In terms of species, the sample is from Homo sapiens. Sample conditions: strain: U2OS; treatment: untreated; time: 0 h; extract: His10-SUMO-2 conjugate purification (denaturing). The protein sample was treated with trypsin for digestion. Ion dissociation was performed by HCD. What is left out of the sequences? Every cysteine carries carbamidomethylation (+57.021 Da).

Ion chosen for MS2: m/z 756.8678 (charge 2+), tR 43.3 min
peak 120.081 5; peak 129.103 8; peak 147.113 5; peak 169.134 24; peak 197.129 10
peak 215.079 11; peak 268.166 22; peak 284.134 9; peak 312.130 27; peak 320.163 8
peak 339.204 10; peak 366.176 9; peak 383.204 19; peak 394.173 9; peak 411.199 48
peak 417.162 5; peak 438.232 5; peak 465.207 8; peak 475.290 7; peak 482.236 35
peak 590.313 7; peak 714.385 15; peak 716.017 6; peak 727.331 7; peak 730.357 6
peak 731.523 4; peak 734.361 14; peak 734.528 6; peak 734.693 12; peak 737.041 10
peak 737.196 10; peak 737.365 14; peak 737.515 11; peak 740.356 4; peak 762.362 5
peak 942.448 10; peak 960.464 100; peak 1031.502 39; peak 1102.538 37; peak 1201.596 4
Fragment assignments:
960.464 y(9)
411.199 b(4)
1031.502 y(10)
1102.538 y(11)
482.236 b(5)
312.130 b(3)
169.134 internal PV-CO
268.166 internal PVA
383.204 a(4)
215.079 b(2)
339.204 internal PVAA
197.129 internal PV
942.448 y(9)-H2O
284.134 a(3)
394.173 b(4)-NH3
465.207 b(5)-NH3
129.103 y(1)-H2O
475.290 y(4)
590.313 y(5)
147.113 y(1)
762.362 y(7)
1201.596 y(12)
Sequences that fit:
1. (+43.01)-GNPVAAPTGDDLQSK (secure)
PTMs: carbamylation on the N-terminus
Calculated mass: 1511.7216 Da
Precursor error: -0.4 ppm
Residues the ladder does not order: G1-N2, P7-T8, G9-D10, L12-S14